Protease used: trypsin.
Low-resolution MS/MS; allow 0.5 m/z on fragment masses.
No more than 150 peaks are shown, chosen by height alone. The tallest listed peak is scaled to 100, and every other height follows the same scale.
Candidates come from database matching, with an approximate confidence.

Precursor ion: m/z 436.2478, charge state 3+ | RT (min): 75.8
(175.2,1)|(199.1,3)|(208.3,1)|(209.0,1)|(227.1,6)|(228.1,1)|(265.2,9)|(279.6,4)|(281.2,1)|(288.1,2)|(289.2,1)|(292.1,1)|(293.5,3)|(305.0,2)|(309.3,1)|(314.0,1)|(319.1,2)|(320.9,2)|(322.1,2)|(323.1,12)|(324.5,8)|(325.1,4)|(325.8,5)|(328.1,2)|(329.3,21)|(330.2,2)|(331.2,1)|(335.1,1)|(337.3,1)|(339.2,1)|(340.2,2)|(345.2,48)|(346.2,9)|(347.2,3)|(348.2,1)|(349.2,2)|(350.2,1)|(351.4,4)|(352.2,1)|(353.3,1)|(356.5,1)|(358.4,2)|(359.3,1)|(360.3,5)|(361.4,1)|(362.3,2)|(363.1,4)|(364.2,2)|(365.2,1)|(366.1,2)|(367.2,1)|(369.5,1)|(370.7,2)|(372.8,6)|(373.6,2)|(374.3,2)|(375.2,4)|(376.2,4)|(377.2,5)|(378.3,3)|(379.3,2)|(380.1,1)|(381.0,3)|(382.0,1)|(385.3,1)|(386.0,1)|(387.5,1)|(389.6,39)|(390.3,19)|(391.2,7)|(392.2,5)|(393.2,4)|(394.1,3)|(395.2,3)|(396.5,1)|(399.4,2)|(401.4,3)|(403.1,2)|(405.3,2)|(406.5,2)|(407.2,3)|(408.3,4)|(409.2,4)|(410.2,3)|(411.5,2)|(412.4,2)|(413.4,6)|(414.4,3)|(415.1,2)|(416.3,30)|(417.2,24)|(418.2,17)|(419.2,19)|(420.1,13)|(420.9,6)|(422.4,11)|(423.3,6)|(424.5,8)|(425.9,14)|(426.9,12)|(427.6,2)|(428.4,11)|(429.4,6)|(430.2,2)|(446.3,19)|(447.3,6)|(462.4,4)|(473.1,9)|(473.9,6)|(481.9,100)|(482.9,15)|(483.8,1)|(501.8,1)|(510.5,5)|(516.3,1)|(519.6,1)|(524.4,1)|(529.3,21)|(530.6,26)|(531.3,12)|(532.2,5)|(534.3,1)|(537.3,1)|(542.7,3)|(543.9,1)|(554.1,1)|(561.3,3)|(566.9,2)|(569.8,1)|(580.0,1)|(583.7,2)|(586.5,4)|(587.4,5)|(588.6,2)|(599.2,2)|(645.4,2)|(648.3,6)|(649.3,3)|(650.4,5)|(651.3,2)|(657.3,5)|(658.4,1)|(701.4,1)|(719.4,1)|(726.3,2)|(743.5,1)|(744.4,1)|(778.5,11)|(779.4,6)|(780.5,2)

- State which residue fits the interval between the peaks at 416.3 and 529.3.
  The gap equals 113.0 and corresponds to leucine or isoleucine (L/I), which has a residue mass of 113.1.

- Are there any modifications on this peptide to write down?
  Negative.

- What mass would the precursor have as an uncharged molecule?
  Using (m/z − 1.00728) × 3, the mass is 1305.722 Da.

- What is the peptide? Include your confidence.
  1. QNFFLQIAGLR	99%

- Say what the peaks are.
  y5++ 265.2
y2 288.1
y6++ 329.3
y3 345.2
b6++ 389.6
b3 390.3
y4 416.3
b7++ 446.3
b8++ 481.9
y5 529.3
b5 650.4
b5 isotope 651.3
y6 657.3
y6 isotope 658.4
b6 778.5
b6 isotope 779.4

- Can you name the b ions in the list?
  b3, b5, b6, b7 and b8.

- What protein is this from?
  5'-nucleotidase (yhcR, A0A8B4RCY6, Streptococcus agalactiae), residues 467 to 477; the same sequence is also encoded elsewhere (other genes: 2).

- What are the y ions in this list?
  y2, y3, y4, y5 and y6.